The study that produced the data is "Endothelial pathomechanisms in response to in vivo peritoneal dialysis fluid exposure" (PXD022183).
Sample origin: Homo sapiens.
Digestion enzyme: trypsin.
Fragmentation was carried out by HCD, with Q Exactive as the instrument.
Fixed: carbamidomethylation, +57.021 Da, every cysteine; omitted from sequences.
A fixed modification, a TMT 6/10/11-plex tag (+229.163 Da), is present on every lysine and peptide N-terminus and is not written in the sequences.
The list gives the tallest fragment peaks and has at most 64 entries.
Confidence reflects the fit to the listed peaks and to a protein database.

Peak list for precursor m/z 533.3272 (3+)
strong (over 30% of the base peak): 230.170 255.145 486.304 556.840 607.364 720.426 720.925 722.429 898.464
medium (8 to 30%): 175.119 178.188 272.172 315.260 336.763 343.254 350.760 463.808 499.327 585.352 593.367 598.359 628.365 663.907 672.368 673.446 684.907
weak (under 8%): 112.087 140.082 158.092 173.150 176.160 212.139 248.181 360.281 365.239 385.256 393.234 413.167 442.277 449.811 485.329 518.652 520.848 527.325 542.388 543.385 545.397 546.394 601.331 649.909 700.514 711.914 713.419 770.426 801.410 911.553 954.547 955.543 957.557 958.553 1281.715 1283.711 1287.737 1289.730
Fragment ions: y1 (175.119); y2 (272.172); y3 (385.256); y4 (486.304); y5 (601.331); y6 (672.368); y7 (801.410); y8 (898.464); y9++ (628.365); b1 (343.254); b2 (700.514); b2++ (350.760); b4++ (463.808); b5++ (499.327); b6++ (556.840); b7++ (607.364); b8++ (663.907); y1-NH3 (158.092); y2-NH3 (255.145); b7-H2O++ (598.359); a1 (315.260); p-H2O+++ (527.325); int(PEAD) (413.167); imm(R-NH3) (112.087); whole tag (230.170)
Ranking:
1. LKPEADTLPR, 0.99
Modified residues: only the fixed ones
Elemental formula: C66[13C]8H126N16[15N]2O20
Calculated monoisotopic mass: 1596.9605 Da
Error: -0.4 ppm
Share of listed intensity explained: 61%
Bond coverage: 9 of 9
Species: Homo sapiens
Neutral mass: 1596.960 Da
Residues whose order the peaks leave open: none